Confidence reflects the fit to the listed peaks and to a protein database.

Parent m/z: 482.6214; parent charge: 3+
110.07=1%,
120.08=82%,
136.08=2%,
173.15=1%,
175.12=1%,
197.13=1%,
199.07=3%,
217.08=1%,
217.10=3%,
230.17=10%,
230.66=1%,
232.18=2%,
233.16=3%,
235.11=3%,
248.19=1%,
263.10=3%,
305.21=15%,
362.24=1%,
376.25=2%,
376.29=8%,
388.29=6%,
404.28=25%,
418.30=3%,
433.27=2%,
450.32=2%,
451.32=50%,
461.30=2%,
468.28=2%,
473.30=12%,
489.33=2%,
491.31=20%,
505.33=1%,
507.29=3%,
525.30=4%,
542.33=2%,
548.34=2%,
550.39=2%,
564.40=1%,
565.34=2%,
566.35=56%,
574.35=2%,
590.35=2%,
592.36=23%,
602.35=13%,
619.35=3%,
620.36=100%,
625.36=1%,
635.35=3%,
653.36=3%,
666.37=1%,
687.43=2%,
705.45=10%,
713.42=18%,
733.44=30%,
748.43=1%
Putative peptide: [TMTpro]-VSELFDK[TMTpro] - 99%
Calculated mass: 1444.8423 Da
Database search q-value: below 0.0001
Residues the ladder does not order: none
Fragment annotation:
110.07=1% "?",
120.08=82% "imm. F",
136.08=2% "?",
173.15=1% "?",
175.12=1% "?",
197.13=1% "?",
199.07=3% "internal SE-H2O",
217.08=1% "internal SE",
217.10=3% "?",
230.17=10% "?",
230.66=1% "?",
232.18=2% "?",
233.16=3% "?",
235.11=3% "internal FD-CO",
248.19=1% "?",
263.10=3% "internal FD",
305.21=15% "whole tag",
362.24=1% "?",
376.25=2% "?",
376.29=8% "a1",
388.29=6% "?",
404.28=25% "b1",
418.30=3% "?",
433.27=2% "?",
450.32=2% "?",
451.32=50% "y1",
461.30=2% "?",
468.28=2% "?",
473.30=12% "b2-H2O",
489.33=2% "?",
491.31=20% "b2",
505.33=1% "?",
507.29=3% "?",
525.30=4% "?",
542.33=2% "?",
548.34=2% "y2-H2O",
550.39=2% "?",
564.40=1% "?",
565.34=2% "?",
566.35=56% "y2",
574.35=2% "?",
590.35=2% "?",
592.36=23% "a3",
602.35=13% "b3-H2O",
619.35=3% "?",
620.36=100% "b3",
625.36=1% "?",
635.35=3% "?",
653.36=3% "?",
666.37=1% "?",
687.43=2% "?",
705.45=10% "a4",
713.42=18% "y3",
733.44=30% "b4",
748.43=1% "?"

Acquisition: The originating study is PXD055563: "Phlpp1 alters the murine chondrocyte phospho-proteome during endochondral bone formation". The specimen is from Mus musculus. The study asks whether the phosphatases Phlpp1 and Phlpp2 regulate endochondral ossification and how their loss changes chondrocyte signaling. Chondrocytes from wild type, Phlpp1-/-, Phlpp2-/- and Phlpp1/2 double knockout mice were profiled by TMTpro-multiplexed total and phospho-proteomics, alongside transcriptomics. Conditions of this sample: material: chondrocytes; extract: total protein (unenriched); fraction: 09. Protease for the digest: trypsin. Spectra were acquired on Orbitrap Fusion Lumos.